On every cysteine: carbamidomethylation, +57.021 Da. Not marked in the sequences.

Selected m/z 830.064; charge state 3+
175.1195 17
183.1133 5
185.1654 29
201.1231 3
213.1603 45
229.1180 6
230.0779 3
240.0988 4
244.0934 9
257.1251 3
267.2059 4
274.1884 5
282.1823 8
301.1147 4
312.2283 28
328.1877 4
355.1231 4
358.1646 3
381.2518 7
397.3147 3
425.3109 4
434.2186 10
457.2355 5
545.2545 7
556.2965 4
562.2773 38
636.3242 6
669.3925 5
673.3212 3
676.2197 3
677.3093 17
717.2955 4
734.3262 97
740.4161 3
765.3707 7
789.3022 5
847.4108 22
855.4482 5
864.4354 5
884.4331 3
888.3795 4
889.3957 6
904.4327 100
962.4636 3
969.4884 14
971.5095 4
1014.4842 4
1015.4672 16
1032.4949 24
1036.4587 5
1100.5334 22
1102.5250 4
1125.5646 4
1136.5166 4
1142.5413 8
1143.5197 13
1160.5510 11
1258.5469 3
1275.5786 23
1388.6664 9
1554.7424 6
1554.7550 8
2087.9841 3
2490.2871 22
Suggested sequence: VLVIDEADNMLDQQGLGDQCVR [almost certain, 99%]
Mods: only the fixed ones
Theoretical neutral mass: 2487.1734 Da
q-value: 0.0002
Protein: RNA helicase (SMACR_03227, A0A8S8ZZ79)
Location: 219-240
Observed mass: 2487.170 Da
Residues the ladder does not order: V1-L2, D5-A7
Ion assignments: 175.1195 -> y_1, 274.1884 -> y_2, 434.2186 -> y_3, 562.2773 -> y_4, 677.3093 -> y_5, 734.3262 -> y_6, 847.4108 -> y_7, 904.4327 -> y_8, 1032.4949 -> y_9, 1160.5510 -> y_10, 1275.5786 -> y_11, 1388.6664 -> y_12, 213.1603 -> b_2, 312.2283 -> b_3, 425.3109 -> b_4, 740.4161 -> b_7, 855.4482 -> b_8, 969.4884 -> b_9, 1100.5334 -> b_10, 545.2545 -> y_4-NH3, 717.2955 -> y_6-NH3, 1014.4842 -> y_9-H2O, 1015.4672 -> y_9-NH3, 1142.5413 -> y_10-H2O, 1143.5197 -> y_10-NH3, 1258.5469 -> y_11-NH3, 185.1654 -> a_2, 201.1231 -> int ID-CO, 229.1180 -> int ID, 230.0779 -> int DN, 244.0934 -> int DQ, 257.1251 -> int QQ, 301.1147 -> int ADN, 328.1877 -> int VID, 358.1646 -> int IDE

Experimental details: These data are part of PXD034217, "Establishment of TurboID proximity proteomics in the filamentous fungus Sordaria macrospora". Sampled organism(s): Sordaria macrospora. Conditions of this sample: material: mycelium; medium: Sordaria Westergaard's medium with 50 nM biotin and 40 mg/L arginine; time: 4 days growth; treatment: biotin boost 10 µM, 30 min; extract: biotin affinity purification (Strep-Tactin). Digest: trypsin. Recorded on Q Exactive HF. Fragments with a clear isotope pattern were recalculated as singly charged ions.